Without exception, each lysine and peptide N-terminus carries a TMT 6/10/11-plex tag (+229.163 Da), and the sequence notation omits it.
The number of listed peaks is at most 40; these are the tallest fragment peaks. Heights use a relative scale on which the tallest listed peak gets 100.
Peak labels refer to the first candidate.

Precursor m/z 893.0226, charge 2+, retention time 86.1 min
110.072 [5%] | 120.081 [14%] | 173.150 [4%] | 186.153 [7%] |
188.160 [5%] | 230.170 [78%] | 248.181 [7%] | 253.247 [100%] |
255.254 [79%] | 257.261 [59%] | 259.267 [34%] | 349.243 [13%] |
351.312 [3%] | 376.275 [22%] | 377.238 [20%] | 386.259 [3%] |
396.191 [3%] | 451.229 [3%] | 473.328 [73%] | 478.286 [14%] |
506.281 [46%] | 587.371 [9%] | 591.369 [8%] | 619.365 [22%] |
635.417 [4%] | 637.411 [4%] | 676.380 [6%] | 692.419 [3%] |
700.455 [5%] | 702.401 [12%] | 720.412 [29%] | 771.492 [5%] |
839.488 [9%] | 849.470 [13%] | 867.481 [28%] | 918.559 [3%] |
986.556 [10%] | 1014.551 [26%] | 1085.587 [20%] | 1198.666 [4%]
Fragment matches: [(376.275, "y1"), (473.328, "y2"), (587.371, "y3"), (700.455, "y4"), (771.492, "y5"), (918.559, "y6"), (377.238, "b1"), (506.281, "b2"), (619.365, "b3"), (720.412, "b4"), (867.481, "b5"), (1014.551, "b6"), (1085.587, "b7"), (1198.666, "b8"), (702.401, "b4-H2O"), (849.470, "b5-H2O"), (349.243, "a1"), (478.286, "a2"), (591.369, "a3"), (692.419, "a4"), (839.488, "a5"), (986.556, "a6"), (396.191, "internal TFF"), (120.081, "F immonium"), (230.170, "cleaved tag")]
Top candidate: FELTFFALNPK
Confidence: firm
Other contenders: n/a
Calculated mass: 1784.0278 Da; Precursor mass error: +1.6 ppm; Matched intensity: 60%; Cleavages seen: 10 of 10; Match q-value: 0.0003

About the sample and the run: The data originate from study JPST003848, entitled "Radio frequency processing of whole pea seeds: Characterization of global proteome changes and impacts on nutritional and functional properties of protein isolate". Taxon: Lathyrus oleraceus subsp. oleraceus. Recorded for this sample: material: seed protein isolate. Digest: trypsin. The instrument used was Q Exactive.